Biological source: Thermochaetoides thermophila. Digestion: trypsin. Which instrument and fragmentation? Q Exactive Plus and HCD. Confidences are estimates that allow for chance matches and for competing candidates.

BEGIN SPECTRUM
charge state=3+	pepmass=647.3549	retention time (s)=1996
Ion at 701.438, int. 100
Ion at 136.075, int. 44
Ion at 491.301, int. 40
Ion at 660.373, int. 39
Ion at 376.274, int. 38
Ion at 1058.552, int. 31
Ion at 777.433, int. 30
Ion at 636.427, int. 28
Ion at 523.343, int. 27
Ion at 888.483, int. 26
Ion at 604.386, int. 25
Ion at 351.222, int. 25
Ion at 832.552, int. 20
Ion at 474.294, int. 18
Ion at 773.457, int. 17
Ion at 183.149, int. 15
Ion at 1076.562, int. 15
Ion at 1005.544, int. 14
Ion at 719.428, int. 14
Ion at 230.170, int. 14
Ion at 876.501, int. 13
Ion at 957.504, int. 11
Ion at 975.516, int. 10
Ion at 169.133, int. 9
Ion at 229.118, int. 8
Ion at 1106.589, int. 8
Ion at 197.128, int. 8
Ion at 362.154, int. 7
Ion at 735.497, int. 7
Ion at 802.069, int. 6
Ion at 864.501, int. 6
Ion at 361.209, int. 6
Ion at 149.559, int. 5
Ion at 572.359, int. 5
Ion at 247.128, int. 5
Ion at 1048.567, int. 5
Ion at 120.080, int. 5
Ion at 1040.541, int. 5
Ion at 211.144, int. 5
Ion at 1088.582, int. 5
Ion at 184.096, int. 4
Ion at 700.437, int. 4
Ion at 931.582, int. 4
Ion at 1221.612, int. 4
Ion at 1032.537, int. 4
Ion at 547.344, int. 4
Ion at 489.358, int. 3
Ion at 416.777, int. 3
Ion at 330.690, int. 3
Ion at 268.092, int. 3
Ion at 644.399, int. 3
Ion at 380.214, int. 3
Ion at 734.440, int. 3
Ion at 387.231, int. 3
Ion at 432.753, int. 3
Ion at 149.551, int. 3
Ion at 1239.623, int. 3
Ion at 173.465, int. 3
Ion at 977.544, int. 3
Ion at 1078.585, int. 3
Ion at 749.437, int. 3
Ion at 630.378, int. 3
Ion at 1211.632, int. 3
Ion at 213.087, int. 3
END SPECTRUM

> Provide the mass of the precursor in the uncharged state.
In daltons, 1939.043, from (m/z − 1.00728) × 3.

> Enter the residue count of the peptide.
Number of residues: 12.

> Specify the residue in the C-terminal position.
K, that is, lysine.

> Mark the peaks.
imm Y 136.075; int PI-CO 183.149; int PI 211.144; int LD 229.118; whole tag 230.170; y4++ 351.222; b1 361.209; y1 376.274; y5++ 432.753; b2 474.294; y2 491.301; y3 604.386; b3 660.373; y4 701.438; b4 773.457; y5 864.501; b5 888.483; b6-H2O 957.504; b6 975.516; a7 1048.567; b7-H2O 1058.552; b7 1076.562; a8 1211.632; b8-H2O 1221.612; b8 1239.623

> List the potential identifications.
[TMT6plex]-MLWLDSTYPIDK[TMT6plex]
Confidence in the match: very strong

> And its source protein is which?
Glucanase (CTHT_0031000, G0S477, Chaetomium thermophilum), residues 397 to 408.

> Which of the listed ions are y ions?
y1, y2, y3, y4 and y5.